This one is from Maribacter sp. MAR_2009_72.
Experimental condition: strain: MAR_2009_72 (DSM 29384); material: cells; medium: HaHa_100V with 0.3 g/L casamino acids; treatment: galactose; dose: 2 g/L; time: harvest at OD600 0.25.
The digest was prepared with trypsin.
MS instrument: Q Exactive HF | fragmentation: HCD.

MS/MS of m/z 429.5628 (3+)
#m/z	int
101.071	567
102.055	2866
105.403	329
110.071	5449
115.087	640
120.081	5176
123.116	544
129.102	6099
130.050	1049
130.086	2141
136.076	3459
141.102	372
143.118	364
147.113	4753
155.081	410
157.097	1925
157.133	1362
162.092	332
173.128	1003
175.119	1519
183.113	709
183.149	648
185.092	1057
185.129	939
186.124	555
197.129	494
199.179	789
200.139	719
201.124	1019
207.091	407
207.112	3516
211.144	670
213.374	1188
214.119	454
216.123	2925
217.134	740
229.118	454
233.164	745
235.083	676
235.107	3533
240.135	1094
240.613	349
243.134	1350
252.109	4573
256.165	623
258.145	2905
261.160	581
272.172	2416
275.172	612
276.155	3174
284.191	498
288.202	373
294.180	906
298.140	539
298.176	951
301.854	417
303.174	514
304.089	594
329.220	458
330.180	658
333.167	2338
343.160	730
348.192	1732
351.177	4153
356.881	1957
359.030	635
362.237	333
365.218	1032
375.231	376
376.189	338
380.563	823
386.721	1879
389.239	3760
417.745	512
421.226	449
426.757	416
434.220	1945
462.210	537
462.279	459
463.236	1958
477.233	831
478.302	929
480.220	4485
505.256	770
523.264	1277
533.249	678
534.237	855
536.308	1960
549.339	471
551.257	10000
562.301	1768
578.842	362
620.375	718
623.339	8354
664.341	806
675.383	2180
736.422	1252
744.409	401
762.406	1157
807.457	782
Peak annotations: y1 +K (147.113), y2 +E (276.155), y3 +L (389.239), y4 +F (536.308), y5 +S (623.339), y6 +I (736.422), y7 +A (807.457), b2 +HN (252.109), b3 +V (351.177), b4 +E (480.220), b4^2 (240.613), b5 +A (551.257), b6 +I (664.341), b7^2 +S (376.189), y1-18 (129.102), y1-17 (130.086), y2-18 (258.145), b2-17 (235.083), b3-18 (333.167), b4-18 (462.210), b5-18 (533.249), a5 (523.264), internal AI-28 (157.133), internal IS-28 (173.128), internal IS-18 (183.113), internal AI (185.129), internal NV-28 (186.124), internal IS (201.124), internal SF-28 (207.112), internal NV (214.119), internal VE (229.118), internal FL-28 (233.164), internal SF (235.107), internal LE (243.134), internal FL (261.160), internal ISF-18 (330.180), internal NVE (343.160), internal ISF (348.192), internal SFLE (477.233), imm(E) (102.055), imm(H) (110.071), imm(F) (120.081)
Candidate sequences:
* HNVEAISFLEK, very strong, 99%
Modified residues: none
Formula: C58H91N15O18
Calculated mass: 1285.6667 Da
Explained intensity: 65%
Cleavages seen: 9 of 10
Order not shown by the fragments: H1-N2